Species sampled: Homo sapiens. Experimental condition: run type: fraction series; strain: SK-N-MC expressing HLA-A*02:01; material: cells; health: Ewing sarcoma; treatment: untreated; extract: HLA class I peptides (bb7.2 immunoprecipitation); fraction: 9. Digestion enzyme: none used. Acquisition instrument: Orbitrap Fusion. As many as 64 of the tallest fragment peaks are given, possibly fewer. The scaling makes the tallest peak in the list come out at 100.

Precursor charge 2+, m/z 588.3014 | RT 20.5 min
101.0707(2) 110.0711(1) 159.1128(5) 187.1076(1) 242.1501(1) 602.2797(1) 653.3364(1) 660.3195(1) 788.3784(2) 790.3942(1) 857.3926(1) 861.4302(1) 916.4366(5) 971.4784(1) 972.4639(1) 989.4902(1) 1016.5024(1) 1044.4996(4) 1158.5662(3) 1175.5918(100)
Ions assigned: 1175.59 (prec), 916.44 (b8), 159.11 (a2), 1044.50 (b9), 788.38 (b7), 101.07 (Q immonium), 861.43 (y7), 660.32 (b6), 972.46 (y8-NH3), 110.07 (H immonium), 653.34 (y5), 187.11 (b2), 242.15 (y2-H2O), 1016.50 (a9), 989.49 (y8), 790.39 (y6)
Candidates:
1) SVQAHHQQQL, probability 99%
Modified residues: none; Chemical formula: C49H78N18O16; Error: +3.3 ppm; Explained intensity: 95%; Backbone bonds with an ion: 8 of 9; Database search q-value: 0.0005; Species: Homo sapiens; Observed mass: 1174.588 Da